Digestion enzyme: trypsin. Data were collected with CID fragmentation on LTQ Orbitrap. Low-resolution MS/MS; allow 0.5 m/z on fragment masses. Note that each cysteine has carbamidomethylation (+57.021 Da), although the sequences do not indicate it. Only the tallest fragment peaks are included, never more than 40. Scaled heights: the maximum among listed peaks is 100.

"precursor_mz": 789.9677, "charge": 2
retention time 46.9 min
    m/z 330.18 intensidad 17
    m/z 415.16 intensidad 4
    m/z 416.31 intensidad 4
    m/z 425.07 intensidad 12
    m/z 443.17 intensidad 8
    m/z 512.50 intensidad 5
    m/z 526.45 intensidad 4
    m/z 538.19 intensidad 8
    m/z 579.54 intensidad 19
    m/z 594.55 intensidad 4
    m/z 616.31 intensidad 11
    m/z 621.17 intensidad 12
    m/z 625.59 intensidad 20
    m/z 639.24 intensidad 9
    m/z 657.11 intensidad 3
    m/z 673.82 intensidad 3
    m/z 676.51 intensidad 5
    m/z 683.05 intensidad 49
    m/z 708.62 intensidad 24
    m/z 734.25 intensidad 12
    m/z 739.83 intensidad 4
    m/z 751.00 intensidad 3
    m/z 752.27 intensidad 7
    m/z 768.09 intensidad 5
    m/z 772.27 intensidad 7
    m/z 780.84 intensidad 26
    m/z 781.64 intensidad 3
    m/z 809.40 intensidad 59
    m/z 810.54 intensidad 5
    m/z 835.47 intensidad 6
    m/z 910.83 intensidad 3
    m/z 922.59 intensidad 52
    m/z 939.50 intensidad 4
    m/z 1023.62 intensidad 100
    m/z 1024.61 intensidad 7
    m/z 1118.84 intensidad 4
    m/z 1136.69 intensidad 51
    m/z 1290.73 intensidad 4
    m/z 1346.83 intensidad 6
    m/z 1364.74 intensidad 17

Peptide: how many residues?
It contains 13 residues.

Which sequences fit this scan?
TIDILTLTEYLKR
Chance of being right: 90%

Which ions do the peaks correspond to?
m/z 330.18: b3
m/z 415.16: a4
m/z 425.07: b4-H2O
m/z 443.17: b4
m/z 512.50: y8 2+
m/z 538.19: b5-H2O
m/z 579.54: y4
m/z 616.31: y10-H2O 2+
m/z 625.59: y10 2+
m/z 639.24: b6-H2O
m/z 683.05: y11 2+
m/z 708.62: y5
m/z 780.84: parent-H2O 2+
m/z 809.40: y6
m/z 810.54: y6 13C
m/z 922.59: y7
m/z 1023.62: y8
m/z 1024.61: y8 13C
m/z 1118.84: y9-H2O
m/z 1136.69: y9
m/z 1346.83: y11-H2O
m/z 1364.74: y11

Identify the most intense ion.
Identity of m/z 1023.62: y8 - the last 8 residues (TLTEYLKR), charge 1+.